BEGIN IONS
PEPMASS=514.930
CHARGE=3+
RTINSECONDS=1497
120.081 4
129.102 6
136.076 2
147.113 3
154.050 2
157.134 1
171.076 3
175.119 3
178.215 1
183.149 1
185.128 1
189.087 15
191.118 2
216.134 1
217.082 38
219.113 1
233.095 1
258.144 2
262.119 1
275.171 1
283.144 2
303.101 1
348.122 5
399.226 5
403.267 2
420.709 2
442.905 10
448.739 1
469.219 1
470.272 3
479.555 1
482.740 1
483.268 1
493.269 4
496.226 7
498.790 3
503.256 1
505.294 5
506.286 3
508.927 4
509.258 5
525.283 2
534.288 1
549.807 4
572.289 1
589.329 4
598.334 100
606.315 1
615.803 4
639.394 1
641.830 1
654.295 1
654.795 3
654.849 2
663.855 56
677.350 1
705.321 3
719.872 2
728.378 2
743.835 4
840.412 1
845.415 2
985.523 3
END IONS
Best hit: SEMPLSC(cam)VVHKQK
Probability: 0.99
Next best: none found
Matched intensity: 76%; Precursor neutral mass: 1541.768 Da
Fragment ions: y1-H2O 129.102, y1 147.113, a2 189.087, b2 217.082, y2-NH3 258.144, y2 275.171, b3 348.122, y10+++ 399.226, y3 403.267, y11+++ 442.905, y8++ 493.269, p-H2O+++ 508.927, p-NH3+++ 509.258, y9++ 549.807, y10-H2O++ 589.329, y10++ 598.334, y5 639.394, y11-H2O++ 654.849, y11++ 663.855, y12++ 728.378, y8 985.523

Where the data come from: Sample details: run type: standard. Precursors were fragmented using HCD. Origin: chemical peptide synthesis.